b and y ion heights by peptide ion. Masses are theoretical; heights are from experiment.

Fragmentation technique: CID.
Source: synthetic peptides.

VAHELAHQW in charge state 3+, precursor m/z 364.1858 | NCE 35
154.5895 1 b3++
171.1128 11 b2
205.0972 50 y1
219.1108 12 b4++
235.6110 1 y3++
271.1295 5 y4++
275.6528 23 b5++
308.1717 34 b3
311.1714 3 b6++
327.6715 11 y5++
333.1557 44 y2
379.7008 78 b7++
392.1928 3 y6++
437.2143 20 b4
443.7301 222 b8++
460.7223 46 y7++
470.2146 22 y3
496.2408 999 y8++
541.2518 65 y4
550.2984 6 b5
621.3355 14 b6
654.3358 13 y5
758.3944 10 b7
783.3784 13 y6

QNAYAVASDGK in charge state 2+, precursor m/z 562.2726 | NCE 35
204.1343 50 y2
239.1188 1 y5++
243.1088 53 b2
288.6530 1 y6++
314.1459 60 b3
319.1612 40 y3
324.1716 1 y7++
405.7032 10 y8++
406.1932 187 y4
441.2218 16 y9++
477.2092 999 b4
477.2303 999 y5
498.2433 7 y10++
548.2463 20 b5
576.2988 380 y6
647.3148 464 b6
647.3359 464 y7
718.3519 15 b7
805.3839 7 b8
810.3992 243 y8
881.4363 176 y9
920.4108 28 b9
977.4323 7 b10
995.4792 14 y10

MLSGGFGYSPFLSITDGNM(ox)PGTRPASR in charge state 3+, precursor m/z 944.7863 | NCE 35
332.1638 12 b3
333.1881 6 y3
344.1985 1 y6++
389.1853 13 b4
421.2356 15 y8++
430.2408 11 y4
446.2068 13 b5
494.7533 6 y9++
580.2855 54 y11++
586.3420 3 y5
593.2752 36 b6
637.7990 10 y12++
650.2966 18 b7
687.3896 3 y6
688.3228 20 y13++
744.4111 3 y7
744.8648 13 y14++
788.3808 50 y15++
813.3600 58 b8
841.4639 6 y8
900.3920 40 b9
966.9835 274 y18++
988.4993 6 y9
997.4448 7 b10
1010.4995 625 y19++
1092.0311 290 y20++
1102.5422 7 y10
1120.5419 999 y21++
1144.5132 5 b11
1159.5637 54 y11
1194.0760 272 y22++
1222.5868 146 y23++
1251.0975 210 y24++
1257.5973 10 b12
1286.1040 33 b25++
1329.6200 4 b26++
1344.6293 5 b13
1351.1555 18 y26++
1375.6383 1 y13
1457.7134 1 b14
1488.7224 1 y14
1558.7610 2 b15
1673.7880 6 b16
1688.8385 1 y16
1730.8094 1 b17
1991.8878 1 b19

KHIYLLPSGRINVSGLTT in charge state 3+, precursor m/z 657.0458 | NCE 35
221.1132 44 y2
266.1612 5 b2
328.2000 1 b5++
334.1973 2 y3
379.2452 9 b3
384.7420 11 b6++
391.2187 3 y4
433.2683 3 b7++
476.7844 3 b8++
478.2508 28 y5
505.2951 3 b9++
509.2880 2 y10++
542.3085 13 b4
552.8040 1 y11++
577.3192 9 y6
601.3304 61 y12++
639.8877 43 b11++
691.3621 5 y7
696.9092 42 b12++
714.4145 3 y14++
746.4434 175 b13++
768.4767 35 b6
789.9594 90 b14++
795.9461 8 y15++
804.4462 3 y8
818.4701 138 b15++
852.4882 6 y16++
875.0121 999 b16++
921.0176 9 y17++
925.5359 546 b17++
952.5615 1 b8
960.5472 1 y9
1009.5829 1 b9
1017.5687 2 y10
1104.6007 1 y11
1165.6841 1 b10
1201.6536 3 y12
1314.7375 1 y13